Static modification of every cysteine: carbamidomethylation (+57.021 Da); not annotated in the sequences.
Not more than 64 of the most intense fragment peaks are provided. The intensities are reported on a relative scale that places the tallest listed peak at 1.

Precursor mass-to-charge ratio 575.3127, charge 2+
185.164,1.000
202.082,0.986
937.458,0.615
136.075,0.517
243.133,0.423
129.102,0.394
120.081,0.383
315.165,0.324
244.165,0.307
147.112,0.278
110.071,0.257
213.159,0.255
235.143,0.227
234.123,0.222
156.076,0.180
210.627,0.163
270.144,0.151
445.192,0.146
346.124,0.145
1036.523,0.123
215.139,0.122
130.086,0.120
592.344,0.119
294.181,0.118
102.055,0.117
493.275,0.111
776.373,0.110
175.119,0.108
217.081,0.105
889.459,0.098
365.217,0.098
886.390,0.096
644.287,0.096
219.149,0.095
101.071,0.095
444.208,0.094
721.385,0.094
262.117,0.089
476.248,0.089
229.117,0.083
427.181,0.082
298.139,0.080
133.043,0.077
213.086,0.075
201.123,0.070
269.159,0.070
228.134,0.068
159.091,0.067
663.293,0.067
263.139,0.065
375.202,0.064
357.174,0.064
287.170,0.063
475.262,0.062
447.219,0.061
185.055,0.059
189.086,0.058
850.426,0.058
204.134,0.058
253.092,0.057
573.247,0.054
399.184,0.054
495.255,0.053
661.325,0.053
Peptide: IVSEEVQAFK
Conf.: 99%
Modifications: none; Elemental formula: C52H84N12O17; Monoisotopic mass: 1148.6077 Da; Precursor mass error: +2.7 ppm; Bond coverage: 9 of 9; Observed mass: 1148.611 Da
Identified fragments: Imm-Q 101.07; Imm-E 102.06; Imm-F 120.08; y1-H2O+ 129.10; y1-NH3+ 130.09; y1+ 147.11; a2+ 185.16; b2+ 213.16; y2+ 294.18; internal SEE 346.12; internal EVQ 357.17; y3+ 365.22; internal VSEE 445.19; y4-H2O+ 475.26; y4-NH3+ 476.25; y4+ 493.28; y5+ 592.34; y6+ 721.39; y7+ 850.43; y8+ 937.46; y9+ 1036.52

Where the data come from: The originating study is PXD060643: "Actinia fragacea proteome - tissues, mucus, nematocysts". The biological material was derived from Actinia fragacea. SDT lysis with sonication (tissues homogenised), FASP with trypsin digestion, C18 desalting; nano-LC-MS/MS on PepMap C18 column, Q Exactive HF, positive mode, data-dependent top-15 acquisition. Experimental condition: extract: SDT buffer protein extract, trypsin digest. Digestion: trypsin. Measurements were performed with Q Exactive HF as the instrument.